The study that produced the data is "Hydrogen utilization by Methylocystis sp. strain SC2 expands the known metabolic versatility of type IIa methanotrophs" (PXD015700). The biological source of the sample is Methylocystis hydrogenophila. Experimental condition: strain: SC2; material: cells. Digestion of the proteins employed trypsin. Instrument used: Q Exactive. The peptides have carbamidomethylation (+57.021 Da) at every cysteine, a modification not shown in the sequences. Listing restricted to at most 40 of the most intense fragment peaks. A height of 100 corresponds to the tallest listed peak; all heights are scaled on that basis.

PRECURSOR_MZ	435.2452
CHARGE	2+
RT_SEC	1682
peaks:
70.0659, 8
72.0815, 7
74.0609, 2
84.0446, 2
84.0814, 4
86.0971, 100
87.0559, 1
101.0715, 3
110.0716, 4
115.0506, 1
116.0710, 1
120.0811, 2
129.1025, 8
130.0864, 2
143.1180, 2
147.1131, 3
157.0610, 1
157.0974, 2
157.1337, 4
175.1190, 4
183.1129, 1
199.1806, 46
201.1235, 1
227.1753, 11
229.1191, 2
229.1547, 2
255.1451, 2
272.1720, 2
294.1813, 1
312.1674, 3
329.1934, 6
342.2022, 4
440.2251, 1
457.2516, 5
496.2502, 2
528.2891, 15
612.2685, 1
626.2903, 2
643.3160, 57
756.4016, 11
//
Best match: LLDAQGPR
Confidence: almost certain, 99%
Chemical formula: C37H64N12O12 | Calculated monoisotopic mass: 868.4767 Da | Precursor error: -0.9 ppm | Matched intensity: 85% | Bonds covered: 7 of 7 | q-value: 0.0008 | Precursor neutral mass: 868.476 Da
Fragment matches:
  86.0971 Imm-L/I
  643.3160 y6+
  199.1806 a2+
  528.2891 y5+
  756.4016 y7+
  227.1753 b2+
  70.0659 Imm-P
  329.1934 y3+
  457.2516 y4+
  342.2022 b3+
  175.1190 y1+
  312.1674 y3-NH3+
  101.0715 Imm-Q
  84.0446 Imm-Q-NH3
  626.2903 y6-NH3+
  255.1451 y2-NH3+
  229.1191 int(LD)
  272.1720 y2+
  440.2251 y4-NH3+
  201.1235 int(LD-CO)